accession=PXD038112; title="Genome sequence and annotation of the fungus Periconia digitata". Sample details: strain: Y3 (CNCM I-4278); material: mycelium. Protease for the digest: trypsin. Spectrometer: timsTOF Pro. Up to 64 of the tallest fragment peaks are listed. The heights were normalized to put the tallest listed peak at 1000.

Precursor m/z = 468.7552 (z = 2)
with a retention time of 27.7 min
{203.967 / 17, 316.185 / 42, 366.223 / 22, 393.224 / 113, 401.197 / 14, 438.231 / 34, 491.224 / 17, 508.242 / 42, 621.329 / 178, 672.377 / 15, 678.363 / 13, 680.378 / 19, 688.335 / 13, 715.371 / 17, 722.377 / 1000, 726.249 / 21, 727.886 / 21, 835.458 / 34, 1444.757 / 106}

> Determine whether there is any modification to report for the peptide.
No reportable modification.

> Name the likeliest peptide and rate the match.
TITIDAFR
Confidence in the match: near certain, 99%

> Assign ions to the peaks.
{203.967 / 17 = unknown, 316.185 / 42 = b3, 366.223 / 22 = unknown, 393.224 / 113 = y3, 401.197 / 14 = internal-TIDA, 438.231 / 34 = unknown, 491.224 / 17 = y4-NH3, 508.242 / 42 = y4, 621.329 / 178 = y5, 672.377 / 15 = unknown, 678.363 / 13 = unknown, 680.378 / 19 = unknown, 688.335 / 13 = unknown, 715.371 / 17 = unknown, 722.377 / 1000 = y6, 726.249 / 21 = unknown, 727.886 / 21 = unknown, 835.458 / 34 = y7, 1444.757 / 106 = unknown}

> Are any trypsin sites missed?
The peptide contains none.

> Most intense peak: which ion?
The peak at m/z 722.377 is the ion y6, which here means the last 6 residues (TIDAFR), charge 1+.

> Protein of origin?
RNA recognition motif-containing protein (PDIGIT_LOCUS9958, A0A9W4UKT3), residues 86 to 93.